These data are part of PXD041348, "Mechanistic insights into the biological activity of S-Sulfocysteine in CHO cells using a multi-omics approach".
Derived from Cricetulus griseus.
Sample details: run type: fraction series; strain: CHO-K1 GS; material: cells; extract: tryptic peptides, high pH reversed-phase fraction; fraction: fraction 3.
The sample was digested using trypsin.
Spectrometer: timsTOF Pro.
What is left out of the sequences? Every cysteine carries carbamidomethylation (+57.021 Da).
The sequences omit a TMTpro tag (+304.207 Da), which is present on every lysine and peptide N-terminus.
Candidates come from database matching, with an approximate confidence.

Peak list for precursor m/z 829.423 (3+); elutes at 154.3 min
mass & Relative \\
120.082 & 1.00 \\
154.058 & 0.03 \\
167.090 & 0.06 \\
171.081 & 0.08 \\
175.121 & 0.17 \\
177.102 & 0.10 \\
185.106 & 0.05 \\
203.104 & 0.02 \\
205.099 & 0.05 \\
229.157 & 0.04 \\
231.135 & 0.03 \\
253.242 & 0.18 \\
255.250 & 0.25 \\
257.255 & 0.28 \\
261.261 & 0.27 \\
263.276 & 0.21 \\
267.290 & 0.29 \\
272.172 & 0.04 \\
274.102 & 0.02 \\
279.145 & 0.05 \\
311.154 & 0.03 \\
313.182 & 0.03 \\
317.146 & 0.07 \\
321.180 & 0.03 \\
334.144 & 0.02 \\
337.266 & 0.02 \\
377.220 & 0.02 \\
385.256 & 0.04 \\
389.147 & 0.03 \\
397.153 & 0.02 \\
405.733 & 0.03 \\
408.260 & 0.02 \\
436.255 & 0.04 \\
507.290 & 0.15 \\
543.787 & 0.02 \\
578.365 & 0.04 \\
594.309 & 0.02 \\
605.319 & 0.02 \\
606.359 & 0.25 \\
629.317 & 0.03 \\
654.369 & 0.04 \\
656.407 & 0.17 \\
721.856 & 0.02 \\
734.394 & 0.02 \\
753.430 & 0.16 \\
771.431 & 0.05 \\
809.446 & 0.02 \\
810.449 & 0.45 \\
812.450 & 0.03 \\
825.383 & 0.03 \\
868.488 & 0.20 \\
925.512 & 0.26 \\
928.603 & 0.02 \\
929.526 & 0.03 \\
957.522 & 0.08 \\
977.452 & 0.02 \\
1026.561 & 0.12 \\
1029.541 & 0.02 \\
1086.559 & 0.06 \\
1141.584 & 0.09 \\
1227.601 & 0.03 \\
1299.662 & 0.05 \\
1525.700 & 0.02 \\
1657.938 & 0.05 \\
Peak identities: Imm-F = 120.082, b(5) = 810.449, y(9) = 925.512, b(3) = 606.359, y(8) = 868.488, y(6) = 656.407, y(1) = 175.121, b(4) = 753.430, b(2) = 507.290, y(10) = 1026.561, FG-CO internal = 177.102, y(11) = 1141.584, b(6) = 957.522, b(7) = 1086.559, y(7) = 771.431, y(13) = 1299.662, FG internal = 205.099, a(3) = 578.365, y(3) = 385.256, b(1) = 436.255, y(2) = 272.172, a(6) = 929.526, a(1) = 408.260, SAD internal = 274.102, y(7)-H2O++ = 377.220
Assignment: MAVFGFETSADTGPDGTLLPR - high
Modifications: only the fixed ones
Theoretical neutral mass: 2485.2484 Da
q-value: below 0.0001
Precursor neutral mass: 2485.247 Da
Residues whose order the peaks leave open: S9-A10, G16-L18